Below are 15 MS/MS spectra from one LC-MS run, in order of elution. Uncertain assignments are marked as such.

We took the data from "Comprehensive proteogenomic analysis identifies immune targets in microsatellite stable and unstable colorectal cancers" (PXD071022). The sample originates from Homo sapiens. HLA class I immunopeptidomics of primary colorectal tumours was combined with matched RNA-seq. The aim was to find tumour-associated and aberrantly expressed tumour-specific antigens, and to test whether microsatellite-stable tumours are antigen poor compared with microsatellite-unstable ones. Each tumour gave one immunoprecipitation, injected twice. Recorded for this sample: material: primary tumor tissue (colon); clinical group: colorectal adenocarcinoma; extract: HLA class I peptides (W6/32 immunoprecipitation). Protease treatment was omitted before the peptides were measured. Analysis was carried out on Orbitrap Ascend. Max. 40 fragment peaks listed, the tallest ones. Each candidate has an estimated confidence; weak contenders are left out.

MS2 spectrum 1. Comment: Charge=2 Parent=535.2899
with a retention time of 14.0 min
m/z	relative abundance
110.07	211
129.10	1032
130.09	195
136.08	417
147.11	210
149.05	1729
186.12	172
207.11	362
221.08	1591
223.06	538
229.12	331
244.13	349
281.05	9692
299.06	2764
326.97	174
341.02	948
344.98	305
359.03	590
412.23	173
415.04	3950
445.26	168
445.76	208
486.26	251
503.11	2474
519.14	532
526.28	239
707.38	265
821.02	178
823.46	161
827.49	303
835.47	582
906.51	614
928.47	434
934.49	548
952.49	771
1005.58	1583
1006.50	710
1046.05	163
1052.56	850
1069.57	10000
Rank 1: YAKGKM[Oxidation]KEV - good, 90%
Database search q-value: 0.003
Organism: Homo sapiens
Marked peaks: 136.08 Imm-Y; 207.11 a2; 229.12 y2-H2O; 412.23 b7 2+; 526.28 precursor-H2O 2+; 707.38 y6; 823.46 b7; 835.47 y7; 906.51 y8; 934.49 b8-H2O; 952.49 b8; 1069.57 precursor

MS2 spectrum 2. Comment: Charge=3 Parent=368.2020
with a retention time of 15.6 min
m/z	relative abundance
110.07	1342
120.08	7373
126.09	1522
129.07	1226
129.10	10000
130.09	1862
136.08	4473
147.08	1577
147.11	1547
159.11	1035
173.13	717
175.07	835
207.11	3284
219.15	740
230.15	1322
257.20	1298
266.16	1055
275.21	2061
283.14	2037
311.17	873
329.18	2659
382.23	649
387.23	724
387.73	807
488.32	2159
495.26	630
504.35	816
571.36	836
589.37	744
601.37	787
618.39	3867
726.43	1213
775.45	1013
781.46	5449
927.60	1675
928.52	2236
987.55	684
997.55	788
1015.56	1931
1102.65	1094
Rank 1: SSFYNTKKK - firm, 99%
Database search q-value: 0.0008
Organism: Homo sapiens
Marked peaks: 120.08 Imm-F; 129.10 y1-H2O; 130.09 y1-NH3; 136.08 Imm-Y; 147.08 a2; 147.11 y1; 175.07 b2; 230.15 internal TK; 257.20 y2-H2O; 275.21 y2; 382.23 y6-H2O 2+; 504.35 y4; 601.37 y5-NH3; 618.39 y5; 781.46 y6; 928.52 y7; 997.55 y8-H2O; 1015.56 y8

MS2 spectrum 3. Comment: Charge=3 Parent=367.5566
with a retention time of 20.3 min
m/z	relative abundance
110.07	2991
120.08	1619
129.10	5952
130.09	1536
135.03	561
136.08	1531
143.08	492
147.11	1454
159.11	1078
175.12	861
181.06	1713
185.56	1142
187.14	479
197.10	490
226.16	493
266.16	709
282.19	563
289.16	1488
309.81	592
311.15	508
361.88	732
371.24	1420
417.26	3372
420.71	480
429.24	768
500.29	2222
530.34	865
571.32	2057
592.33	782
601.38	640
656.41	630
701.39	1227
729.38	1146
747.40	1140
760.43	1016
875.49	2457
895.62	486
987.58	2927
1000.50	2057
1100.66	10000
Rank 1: RTIEALKNR - firm, 99%
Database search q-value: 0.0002
Organism: Homo sapiens
Marked peaks: 175.12 y1; 289.16 y2; 361.88 precursor-NH3 3+; 371.24 b3; 417.26 y3; 500.29 b4; 530.34 y4; 571.32 b5; 601.38 y5; 1100.66 precursor

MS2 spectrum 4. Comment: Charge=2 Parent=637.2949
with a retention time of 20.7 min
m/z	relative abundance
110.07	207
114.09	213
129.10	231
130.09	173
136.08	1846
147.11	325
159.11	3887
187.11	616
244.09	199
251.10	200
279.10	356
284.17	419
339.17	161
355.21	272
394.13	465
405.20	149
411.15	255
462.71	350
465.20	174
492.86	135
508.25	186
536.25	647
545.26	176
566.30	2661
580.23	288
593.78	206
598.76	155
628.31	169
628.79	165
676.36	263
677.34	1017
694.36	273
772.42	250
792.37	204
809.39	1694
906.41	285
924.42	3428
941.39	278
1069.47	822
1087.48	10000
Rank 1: SVYDDQPNAHK - firm, 99%
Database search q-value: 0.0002
Organism: Homo sapiens
Marked peaks: 110.07 Imm-H; 129.10 y1-H2O; 130.09 y1-NH3; 136.08 Imm-Y; 147.11 y1; 159.11 a2; 187.11 b2; 244.09 internal DQ; 251.10 internal YD-CO; 279.10 internal YD; 284.17 y2; 339.17 y6-NH3 2+; 355.21 y3; 394.13 internal YDD; 405.20 y7 2+; 462.71 y8 2+; 465.20 b4; 566.30 y5; 580.23 b5; 593.78 y10 2+; 677.34 y6-NH3; 694.36 y6; 792.37 y7-NH3; 809.39 y7; 906.41 y8-H2O; 924.42 y8; 1069.47 y9-H2O; 1087.48 y9

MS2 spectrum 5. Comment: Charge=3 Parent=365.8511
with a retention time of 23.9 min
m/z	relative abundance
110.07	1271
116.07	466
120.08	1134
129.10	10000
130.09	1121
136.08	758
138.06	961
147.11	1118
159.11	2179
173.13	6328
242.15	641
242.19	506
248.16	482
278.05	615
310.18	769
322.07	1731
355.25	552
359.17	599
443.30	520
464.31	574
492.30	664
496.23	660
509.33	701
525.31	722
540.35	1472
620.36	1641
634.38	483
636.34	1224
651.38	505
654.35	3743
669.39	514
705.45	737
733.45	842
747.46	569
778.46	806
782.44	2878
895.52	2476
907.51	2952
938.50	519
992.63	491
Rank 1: RSDHLALHM[Oxidation] - speculative, 35%
Marked peaks: 110.07 Imm-H; 359.17 b3; 496.23 b4
Probable co-eluting peptide: VVRHQLLKT, charge 3, m/z 365.23; its peaks: 248.16 y2; 355.25 b3; 492.30 b4; 620.36 b5; 733.45 b6

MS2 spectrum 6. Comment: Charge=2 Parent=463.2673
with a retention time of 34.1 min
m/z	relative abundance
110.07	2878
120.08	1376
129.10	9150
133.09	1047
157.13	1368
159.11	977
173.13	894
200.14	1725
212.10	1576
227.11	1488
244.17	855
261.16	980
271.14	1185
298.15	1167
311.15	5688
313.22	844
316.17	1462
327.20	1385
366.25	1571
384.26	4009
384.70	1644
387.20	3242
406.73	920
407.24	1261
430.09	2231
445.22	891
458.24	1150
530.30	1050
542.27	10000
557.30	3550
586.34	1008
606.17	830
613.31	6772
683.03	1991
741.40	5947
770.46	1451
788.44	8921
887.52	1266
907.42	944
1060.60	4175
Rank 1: LAKAPFAAH - firm, 99%
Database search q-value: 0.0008
Organism: Homo sapiens
Marked peaks: 110.07 Imm-H; 120.08 Imm-F; 157.13 a2; 200.14 internal AK; 227.11 y2; 298.15 y3; 313.22 b3; 316.17 internal APF; 366.25 b4-H2O; 384.26 b4; 387.20 internal APFA; 406.73 y8 2+; 445.22 y4; 542.27 y5; 613.31 y6; 741.40 y7; 770.46 b8

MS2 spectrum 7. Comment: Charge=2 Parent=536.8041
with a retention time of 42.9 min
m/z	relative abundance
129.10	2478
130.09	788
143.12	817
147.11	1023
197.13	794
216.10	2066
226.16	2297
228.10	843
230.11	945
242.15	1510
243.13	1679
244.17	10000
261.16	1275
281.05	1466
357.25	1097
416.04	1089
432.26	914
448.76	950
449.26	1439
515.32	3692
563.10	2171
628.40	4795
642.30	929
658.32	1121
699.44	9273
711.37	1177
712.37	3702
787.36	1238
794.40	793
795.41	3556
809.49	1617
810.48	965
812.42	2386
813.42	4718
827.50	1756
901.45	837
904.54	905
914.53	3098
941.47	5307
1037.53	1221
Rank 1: ASSQALGTIPK - firm, 99%
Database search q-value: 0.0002
Organism: Homo sapiens
Marked peaks: 129.10 y1-H2O; 130.09 y1-NH3; 147.11 y1; 216.10 internal SQ; 226.16 y2-H2O; 228.10 b3-H2O; 242.15 internal ALG; 244.17 y2; 357.25 y3; 448.76 y9-H2O 2+; 515.32 y5; 628.40 y6; 699.44 y7; 809.49 y8-H2O; 810.48 y8-NH3; 812.42 b9-NH3; 827.50 y8; 914.53 y9

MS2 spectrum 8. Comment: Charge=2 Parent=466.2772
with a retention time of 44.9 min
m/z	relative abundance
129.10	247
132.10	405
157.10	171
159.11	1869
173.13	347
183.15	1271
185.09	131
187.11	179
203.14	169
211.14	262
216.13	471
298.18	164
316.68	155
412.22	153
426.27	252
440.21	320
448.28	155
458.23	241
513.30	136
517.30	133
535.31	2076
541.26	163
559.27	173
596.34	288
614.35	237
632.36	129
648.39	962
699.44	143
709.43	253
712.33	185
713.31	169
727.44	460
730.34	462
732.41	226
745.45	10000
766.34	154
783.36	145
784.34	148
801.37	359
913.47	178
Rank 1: SVPISKSTL - firm, 99%
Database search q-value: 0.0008
Organism: Homo sapiens
Marked peaks: 132.10 y1; 159.11 a2; 183.15 internal PI-CO; 187.11 b2; 211.14 internal PI; 216.13 internal SK; 298.18 b6-NH3 2+; 426.27 internal PISK; 448.28 y4; 513.30 internal PISKS; 517.30 y5-H2O; 535.31 y5; 614.35 internal PISKST; 648.39 y6; 727.44 y7-H2O; 745.45 y7

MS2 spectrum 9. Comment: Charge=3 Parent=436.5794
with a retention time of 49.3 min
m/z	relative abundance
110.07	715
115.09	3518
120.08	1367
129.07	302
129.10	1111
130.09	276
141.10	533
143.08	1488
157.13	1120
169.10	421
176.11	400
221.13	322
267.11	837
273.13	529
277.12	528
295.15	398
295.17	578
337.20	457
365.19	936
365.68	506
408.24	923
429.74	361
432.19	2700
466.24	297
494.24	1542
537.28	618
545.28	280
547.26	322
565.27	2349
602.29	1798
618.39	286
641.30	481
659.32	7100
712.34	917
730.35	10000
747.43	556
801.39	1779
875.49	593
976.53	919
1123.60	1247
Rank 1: AIFTQETIKEK - good, 90%
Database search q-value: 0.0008
Organism: Homo sapiens
Marked peaks: 120.08 Imm-F; 129.10 y1-H2O; 130.09 y1-NH3; 157.13 a2; 429.74 y7-NH3 2+; 618.39 y5; 747.43 y6; 875.49 y7; 976.53 y8; 1123.60 y9
Probable co-eluting peptide: AAAGGLHEF, charge 2, m/z 436.72; its peaks: 143.08 b2; 432.19 y3; 545.28 y4; 602.29 y5; 659.32 y6; 730.35 y7; 801.39 y8

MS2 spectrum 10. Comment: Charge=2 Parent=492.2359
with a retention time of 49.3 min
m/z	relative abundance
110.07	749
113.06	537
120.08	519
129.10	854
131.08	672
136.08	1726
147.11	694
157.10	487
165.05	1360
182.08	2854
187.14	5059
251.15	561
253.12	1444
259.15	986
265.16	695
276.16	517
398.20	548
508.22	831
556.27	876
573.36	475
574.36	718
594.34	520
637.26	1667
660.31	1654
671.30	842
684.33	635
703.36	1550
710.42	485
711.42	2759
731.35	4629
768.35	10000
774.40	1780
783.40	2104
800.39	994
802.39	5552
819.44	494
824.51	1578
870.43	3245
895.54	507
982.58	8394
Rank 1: SARDVMAAY - good, 90%
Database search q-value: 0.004
Organism: Homo sapiens
Marked peaks: 131.08 a2; 136.08 Imm-Y; 182.08 y1; 253.12 y2; 660.31 b6; 703.36 a7; 731.35 b7; 774.40 a8; 802.39 b8

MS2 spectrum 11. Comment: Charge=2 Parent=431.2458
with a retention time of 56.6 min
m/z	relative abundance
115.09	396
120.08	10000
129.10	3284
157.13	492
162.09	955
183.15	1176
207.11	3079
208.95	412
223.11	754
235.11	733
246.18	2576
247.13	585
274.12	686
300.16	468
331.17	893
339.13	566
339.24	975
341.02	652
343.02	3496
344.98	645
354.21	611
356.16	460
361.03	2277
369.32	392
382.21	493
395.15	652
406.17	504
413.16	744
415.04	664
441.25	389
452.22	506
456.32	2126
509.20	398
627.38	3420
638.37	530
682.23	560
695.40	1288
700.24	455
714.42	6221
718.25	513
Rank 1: FSGNPIKV - good, 90%
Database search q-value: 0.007
Organism: Homo sapiens
Marked peaks: 120.08 Imm-F; 207.11 a2; 235.11 b2; 246.18 y2; 274.12 b3-H2O; 339.24 internal PIK; 356.16 internal SGNP; 382.21 internal GNPI; 406.17 b4; 456.32 y4; 627.38 y6; 714.42 y7

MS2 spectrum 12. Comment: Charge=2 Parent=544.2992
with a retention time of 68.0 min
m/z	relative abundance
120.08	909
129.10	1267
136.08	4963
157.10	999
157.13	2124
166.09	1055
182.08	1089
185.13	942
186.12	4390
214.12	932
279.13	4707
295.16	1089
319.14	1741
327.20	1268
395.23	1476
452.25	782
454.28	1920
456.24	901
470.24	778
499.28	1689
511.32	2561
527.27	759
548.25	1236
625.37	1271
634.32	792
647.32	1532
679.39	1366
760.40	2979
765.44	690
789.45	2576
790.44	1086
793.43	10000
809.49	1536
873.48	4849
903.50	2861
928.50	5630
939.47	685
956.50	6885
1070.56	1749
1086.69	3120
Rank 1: SPLRPQNYL - firm, 99%
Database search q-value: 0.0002
Organism: Homo sapiens
Marked peaks: 136.08 Imm-Y; 157.10 a2; 295.16 y2; 452.25 y7 2+; 454.28 b4; 470.24 b8-NH3 2+; 634.32 y5; 679.39 b6; 765.44 a7; 793.43 b7; 903.50 y7; 928.50 a8; 939.47 b8-NH3; 956.50 b8

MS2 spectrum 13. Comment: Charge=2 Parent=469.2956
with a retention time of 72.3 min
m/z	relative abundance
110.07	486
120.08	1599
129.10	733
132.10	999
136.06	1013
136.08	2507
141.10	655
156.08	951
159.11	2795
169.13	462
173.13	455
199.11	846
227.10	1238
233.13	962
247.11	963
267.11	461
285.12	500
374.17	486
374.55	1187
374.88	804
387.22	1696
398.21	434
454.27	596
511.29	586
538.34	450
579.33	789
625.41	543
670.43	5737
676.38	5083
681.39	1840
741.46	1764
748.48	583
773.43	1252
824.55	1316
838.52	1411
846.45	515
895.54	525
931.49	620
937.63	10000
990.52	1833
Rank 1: VPAPATLRL - good, 95%
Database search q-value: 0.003
Organism: Homo sapiens
Marked peaks: 132.10 y1; 169.13 a2; 670.43 y6; 741.46 y7; 838.52 y8

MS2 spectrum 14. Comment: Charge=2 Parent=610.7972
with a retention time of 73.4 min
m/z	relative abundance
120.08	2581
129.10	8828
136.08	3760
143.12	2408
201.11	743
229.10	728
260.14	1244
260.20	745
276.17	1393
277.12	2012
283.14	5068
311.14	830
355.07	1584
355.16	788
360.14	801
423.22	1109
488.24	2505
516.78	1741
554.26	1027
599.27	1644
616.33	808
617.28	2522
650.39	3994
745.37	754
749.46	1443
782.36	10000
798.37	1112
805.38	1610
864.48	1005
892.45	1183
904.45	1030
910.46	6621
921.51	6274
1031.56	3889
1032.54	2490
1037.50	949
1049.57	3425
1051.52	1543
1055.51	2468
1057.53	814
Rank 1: YFKPMMKEF - firm, 99%
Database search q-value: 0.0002
Marked peaks: 120.08 Imm-F; 136.08 Imm-Y; 201.11 internal PM-CO; 229.10 internal PM; 260.14 internal MK; 276.17 internal FK; 277.12 y2-H2O; 283.14 a2; 311.14 b2; 360.14 internal PMM; 423.22 y3; 488.24 internal KPMM; 554.26 y4; 617.28 internal PMMKE; 782.36 y6; 798.37 b6; 892.45 y7-H2O; 910.46 y7; 1037.50 b8-H2O; 1055.51 b8; 1057.53 y8
Probable co-eluting peptide: AVQGDVGSFVLK, charge 2, m/z 610.34; its peaks: 260.20 y2; 650.39 y6; 749.46 y7; 864.48 y8; 921.51 y9; 1049.57 y10

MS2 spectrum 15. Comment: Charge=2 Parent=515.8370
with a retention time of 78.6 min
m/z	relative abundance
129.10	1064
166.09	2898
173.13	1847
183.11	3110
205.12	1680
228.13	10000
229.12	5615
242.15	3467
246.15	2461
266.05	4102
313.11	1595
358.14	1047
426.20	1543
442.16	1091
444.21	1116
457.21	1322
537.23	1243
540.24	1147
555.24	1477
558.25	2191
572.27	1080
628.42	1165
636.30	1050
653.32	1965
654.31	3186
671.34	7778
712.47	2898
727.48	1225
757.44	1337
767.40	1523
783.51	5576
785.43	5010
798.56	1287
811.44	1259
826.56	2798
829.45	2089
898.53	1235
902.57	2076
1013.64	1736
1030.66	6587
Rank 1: KPIKFLVSV - good, 90%
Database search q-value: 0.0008
Organism: Homo sapiens
Marked peaks: 205.12 y2; 727.48 b6; 798.56 a7; 826.56 b7; 902.57 y8; 1030.66 precursor